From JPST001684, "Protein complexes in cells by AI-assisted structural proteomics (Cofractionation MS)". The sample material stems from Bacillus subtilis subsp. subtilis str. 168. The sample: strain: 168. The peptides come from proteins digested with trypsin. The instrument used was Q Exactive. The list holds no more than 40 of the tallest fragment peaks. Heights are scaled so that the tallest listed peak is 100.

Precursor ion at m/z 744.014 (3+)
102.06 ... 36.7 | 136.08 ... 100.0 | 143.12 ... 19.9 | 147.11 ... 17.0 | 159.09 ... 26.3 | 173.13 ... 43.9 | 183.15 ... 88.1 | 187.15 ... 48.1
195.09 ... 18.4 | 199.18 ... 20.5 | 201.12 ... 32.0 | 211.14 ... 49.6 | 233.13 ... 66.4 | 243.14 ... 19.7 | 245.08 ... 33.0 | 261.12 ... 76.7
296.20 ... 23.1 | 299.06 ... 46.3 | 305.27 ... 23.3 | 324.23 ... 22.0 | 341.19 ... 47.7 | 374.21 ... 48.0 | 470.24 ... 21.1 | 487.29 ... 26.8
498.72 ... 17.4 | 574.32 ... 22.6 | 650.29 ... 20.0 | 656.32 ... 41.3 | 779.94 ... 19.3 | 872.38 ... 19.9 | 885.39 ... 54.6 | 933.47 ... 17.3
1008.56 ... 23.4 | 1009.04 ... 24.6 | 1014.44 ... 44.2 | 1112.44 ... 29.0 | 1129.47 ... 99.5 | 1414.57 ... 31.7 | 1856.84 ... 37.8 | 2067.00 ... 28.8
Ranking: {"YPIISIEDGLDENDWEGHK": "99%"}
Modifications: none; Molecular formula: C99H144N24O35; Theoretical neutral mass: 2229.0226 Da; Matched intensity: 78%; Backbone bonds with an ion: 12 of 18; Measured neutral mass: 2229.020 Da; Residues whose order the peaks leave open: Y1-P2, I6-D8, G9-L10, N13-D14, G17-H18
Explained peaks:
  147.11 y1
  341.19 y3
  470.24 y4
  656.32 y5
  885.39 y7
  1014.44 y8
  1129.47 y9
  650.29 y11(2+)
  872.38 y15(2+)
  1856.84 y16
  261.12 b2
  374.21 b3
  487.29 b4
  574.32 b5
  498.72 y8-18(2+)
  1112.44 y9-17
  233.13 a2
  173.13 int(IS-28)
  183.15 int(PI-28)
  195.09 int(GH)
  201.12 int(IS)
  211.14 int(PI)
  243.14 int(IE)
  245.08 int(ED)
  324.23 int(PII)
  102.06 immonium E
  136.08 immonium Y
  159.09 immonium W